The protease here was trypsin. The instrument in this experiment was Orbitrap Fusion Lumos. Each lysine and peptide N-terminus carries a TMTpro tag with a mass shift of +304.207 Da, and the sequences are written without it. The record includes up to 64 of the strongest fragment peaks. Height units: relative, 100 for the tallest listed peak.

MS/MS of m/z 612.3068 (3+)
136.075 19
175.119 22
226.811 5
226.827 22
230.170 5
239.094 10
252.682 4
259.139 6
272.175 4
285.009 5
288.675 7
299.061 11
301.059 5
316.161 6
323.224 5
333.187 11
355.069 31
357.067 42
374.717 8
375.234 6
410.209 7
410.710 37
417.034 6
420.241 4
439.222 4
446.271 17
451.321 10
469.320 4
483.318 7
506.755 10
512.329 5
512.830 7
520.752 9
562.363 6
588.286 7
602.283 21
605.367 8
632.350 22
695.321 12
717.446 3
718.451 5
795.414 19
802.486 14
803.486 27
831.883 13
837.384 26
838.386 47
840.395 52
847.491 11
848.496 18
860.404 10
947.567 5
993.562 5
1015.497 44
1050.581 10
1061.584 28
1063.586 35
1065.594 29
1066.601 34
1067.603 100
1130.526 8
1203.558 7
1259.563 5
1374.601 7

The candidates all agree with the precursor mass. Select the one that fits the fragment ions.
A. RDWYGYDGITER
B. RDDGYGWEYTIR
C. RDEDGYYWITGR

Option: C; peptide: RDEDGYYWITGR. The b and y ion matches total 4 for A, 4 for B and 16 for C.

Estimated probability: 99%
Fragment ions: 1015.497 -> y8, 410.710 -> b4^2, 175.119 -> y1, 632.350 -> y5, 602.283 -> b7^2, 795.414 -> y6, 136.075 -> imm Y, 446.271 -> y4, 695.321 -> b8^2, 333.187 -> y3, 860.404 -> b5-NH3, 520.752 -> b6^2, 1130.526 -> y9, 1203.558 -> b7, 288.675 -> b2^2, 1374.601 -> y11, 316.161 -> y3-NH3, 1259.563 -> y10, 439.222 -> b5^2